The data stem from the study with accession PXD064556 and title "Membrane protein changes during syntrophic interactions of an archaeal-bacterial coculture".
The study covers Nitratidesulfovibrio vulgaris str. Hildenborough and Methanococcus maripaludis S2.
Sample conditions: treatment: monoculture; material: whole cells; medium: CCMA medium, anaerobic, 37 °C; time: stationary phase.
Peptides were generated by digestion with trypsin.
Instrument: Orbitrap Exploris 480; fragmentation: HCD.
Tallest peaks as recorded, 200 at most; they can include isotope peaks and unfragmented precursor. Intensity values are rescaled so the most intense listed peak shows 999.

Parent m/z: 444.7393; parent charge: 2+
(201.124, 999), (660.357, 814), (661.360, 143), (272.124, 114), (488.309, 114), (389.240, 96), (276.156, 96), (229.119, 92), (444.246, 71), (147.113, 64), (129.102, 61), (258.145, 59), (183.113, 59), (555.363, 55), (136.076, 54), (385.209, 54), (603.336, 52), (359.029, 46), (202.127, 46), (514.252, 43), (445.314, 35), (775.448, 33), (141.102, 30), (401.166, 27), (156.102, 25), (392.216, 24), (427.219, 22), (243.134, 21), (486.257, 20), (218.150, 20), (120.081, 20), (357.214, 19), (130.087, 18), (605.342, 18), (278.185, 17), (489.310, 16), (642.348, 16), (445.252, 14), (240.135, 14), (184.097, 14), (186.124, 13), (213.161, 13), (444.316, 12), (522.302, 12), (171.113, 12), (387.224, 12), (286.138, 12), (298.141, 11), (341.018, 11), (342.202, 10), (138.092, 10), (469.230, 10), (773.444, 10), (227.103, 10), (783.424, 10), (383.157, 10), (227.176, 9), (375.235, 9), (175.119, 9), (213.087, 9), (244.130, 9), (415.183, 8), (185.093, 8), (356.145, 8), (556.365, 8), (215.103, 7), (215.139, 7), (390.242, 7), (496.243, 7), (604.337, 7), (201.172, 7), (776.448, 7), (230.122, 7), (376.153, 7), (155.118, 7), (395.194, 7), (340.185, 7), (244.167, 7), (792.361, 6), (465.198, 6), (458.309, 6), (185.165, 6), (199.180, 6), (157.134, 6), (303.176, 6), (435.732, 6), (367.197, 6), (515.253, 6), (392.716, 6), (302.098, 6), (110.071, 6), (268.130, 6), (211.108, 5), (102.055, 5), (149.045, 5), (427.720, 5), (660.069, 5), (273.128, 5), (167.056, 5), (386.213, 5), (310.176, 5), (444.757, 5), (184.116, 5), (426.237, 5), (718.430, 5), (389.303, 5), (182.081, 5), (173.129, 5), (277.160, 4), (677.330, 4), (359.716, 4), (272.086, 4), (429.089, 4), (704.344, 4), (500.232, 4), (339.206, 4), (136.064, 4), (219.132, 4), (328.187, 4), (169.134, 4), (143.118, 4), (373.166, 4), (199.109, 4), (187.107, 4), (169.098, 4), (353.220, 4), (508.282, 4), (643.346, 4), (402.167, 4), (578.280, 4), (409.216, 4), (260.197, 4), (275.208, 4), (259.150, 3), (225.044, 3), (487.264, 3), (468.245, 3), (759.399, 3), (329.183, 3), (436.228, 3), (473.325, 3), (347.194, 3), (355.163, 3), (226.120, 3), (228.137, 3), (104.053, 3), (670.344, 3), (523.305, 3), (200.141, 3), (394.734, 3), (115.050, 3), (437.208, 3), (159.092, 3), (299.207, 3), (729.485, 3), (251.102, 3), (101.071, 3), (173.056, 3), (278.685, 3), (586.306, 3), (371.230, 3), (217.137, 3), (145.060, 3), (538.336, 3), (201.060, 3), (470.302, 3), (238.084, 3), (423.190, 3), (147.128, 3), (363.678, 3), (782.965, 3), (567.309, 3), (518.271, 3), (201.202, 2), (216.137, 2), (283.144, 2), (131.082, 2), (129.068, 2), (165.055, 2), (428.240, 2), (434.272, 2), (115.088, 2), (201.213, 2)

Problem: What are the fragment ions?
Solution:
147.113 y1
276.156 y2
389.240 y3
488.309 y4
603.336 y5
660.357 y6
773.444 y7
387.224 y7++
229.119 b2
286.138 b3
401.166 b4
500.232 b5
129.102 y1-H2O
130.087 y1-NH3
371.230 y3-H2O
470.302 y4-H2O
586.306 y5-NH3
642.348 y6-H2O
211.108 b2-H2O
268.130 b3-H2O
383.157 b4-H2O
201.124 a2
258.145 a3
435.732 precursor-H2O++
436.228 precursor-NH3++
143.118 internal LG-CO
145.060 internal GD-CO
171.113 internal LG
173.056 internal GD
185.165 internal VL-CO
187.107 internal DV-CO
213.161 internal VL
215.103 internal DV
215.139 internal LE-CO
243.134 internal LE
272.124 internal GDV
328.187 internal DVL
342.202 internal VLE
385.209 internal LGDV
102.055 imm E
230.122 b2 13C
259.150 a3 13C
273.128 internal GDV 13C
277.160 y2 13C
386.213 internal LGDV 13C
390.242 y3 13C
402.167 b4 13C
489.310 y4 13C
604.337 y5 13C
643.346 y6-H2O 13C
661.360 y6 13C

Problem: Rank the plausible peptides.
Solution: DLGDVLEK
Conf.: 99%

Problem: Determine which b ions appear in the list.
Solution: b2, b3, b4 and b5.

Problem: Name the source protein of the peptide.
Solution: Phosphoribosylaminoimidazole-succinocarboxamide synthase (purC, Q6LZT3, Methanococcus maripaludis), residues 227 to 234.